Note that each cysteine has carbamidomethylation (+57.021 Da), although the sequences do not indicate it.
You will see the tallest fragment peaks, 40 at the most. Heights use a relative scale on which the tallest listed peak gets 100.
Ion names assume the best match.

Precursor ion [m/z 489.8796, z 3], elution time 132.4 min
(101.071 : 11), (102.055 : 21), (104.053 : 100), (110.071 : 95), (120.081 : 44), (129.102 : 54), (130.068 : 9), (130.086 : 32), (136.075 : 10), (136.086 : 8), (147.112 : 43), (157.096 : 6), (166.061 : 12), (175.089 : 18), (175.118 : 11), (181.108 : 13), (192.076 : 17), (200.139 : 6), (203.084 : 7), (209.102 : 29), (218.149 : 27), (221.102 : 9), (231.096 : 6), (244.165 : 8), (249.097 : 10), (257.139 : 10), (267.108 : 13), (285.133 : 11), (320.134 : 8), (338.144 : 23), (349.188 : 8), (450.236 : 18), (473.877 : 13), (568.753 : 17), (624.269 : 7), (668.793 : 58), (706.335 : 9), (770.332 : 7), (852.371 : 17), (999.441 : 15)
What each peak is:
* 147.11 = y1
* 218.15 = y2
* 349.19 = y3
* 450.24 = y4
* 852.37 = y8
* 999.44 = y9
* 568.75 = y10++
* 668.79 = y12++
* 203.08 = b2
* 129.10 = y1-H2O
* 130.09 = y1-NH3
* 200.14 = y2-H2O
* 624.27 = y11-H2O++
* 175.09 = a2
* 231.10 = internal TE
* 249.10 = internal EH-H2O
* 257.14 = internal HF-CO
* 267.11 = internal EH
* 285.13 = internal HF
* 320.13 = internal AEH-H2O
* 338.14 = internal AEH
* 102.06 = imm E
* 104.05 = imm M
* 110.07 = imm H
* 120.08 = imm F
Likeliest peptide: MAEHFGDTETMAK, very strong
Modifications: none
Elemental formula: C61H94N16O22S2
Theoretical neutral mass: 1466.6170 Da
Error: -0.0 ppm
Share of listed intensity explained: 80%
Protein match: Bm9204 (Bm9204, A0A0H5SHZ8)
Species: Brugia malayi
Observed mass: 1466.617 Da
Residues the ladder does not order: G6-E9

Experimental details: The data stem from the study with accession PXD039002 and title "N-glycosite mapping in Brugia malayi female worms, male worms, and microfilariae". The sample was sourced from Brugia malayi. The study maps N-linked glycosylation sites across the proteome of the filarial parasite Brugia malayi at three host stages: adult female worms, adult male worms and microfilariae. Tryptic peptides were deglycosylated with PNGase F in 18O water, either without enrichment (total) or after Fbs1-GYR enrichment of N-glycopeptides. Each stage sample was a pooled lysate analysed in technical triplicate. Digested with trypsin. Spectra were acquired on Q Exactive.